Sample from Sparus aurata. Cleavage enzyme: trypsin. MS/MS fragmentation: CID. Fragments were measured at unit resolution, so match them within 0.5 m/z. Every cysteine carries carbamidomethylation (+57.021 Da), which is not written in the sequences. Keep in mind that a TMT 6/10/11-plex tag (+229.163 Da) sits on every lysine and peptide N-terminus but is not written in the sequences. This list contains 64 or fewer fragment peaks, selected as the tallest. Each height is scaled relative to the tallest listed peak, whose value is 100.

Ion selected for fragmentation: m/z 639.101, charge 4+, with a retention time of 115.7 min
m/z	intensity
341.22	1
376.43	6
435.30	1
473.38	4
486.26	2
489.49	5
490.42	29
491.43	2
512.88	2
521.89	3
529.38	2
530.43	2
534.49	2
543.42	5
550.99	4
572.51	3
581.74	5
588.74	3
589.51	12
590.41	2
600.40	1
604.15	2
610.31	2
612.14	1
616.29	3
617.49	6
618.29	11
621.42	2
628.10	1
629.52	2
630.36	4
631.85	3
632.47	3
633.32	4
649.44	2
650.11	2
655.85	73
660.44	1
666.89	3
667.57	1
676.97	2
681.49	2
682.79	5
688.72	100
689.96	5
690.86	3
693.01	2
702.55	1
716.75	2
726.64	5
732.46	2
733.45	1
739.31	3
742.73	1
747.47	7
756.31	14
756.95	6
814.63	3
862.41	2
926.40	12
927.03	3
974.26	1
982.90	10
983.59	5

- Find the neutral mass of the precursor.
  In daltons, 2552.375, from (m/z − 1.00728) × 4.

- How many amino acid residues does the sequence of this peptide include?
  The peptide has 20 residues.

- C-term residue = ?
  Lysine, symbol K.

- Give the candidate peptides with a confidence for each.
  AVPLAGHVGFDSMPDQLVNK 99%

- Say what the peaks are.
  376.43 [y1], 490.42 [y2], 491.43 [y2 iso1], 589.51 [y3], 590.41 [y3 iso1], 688.72 [y10(2+)], 756.31 [b13(2+)], 926.40 [b16(2+)], 982.90 [b17(2+)]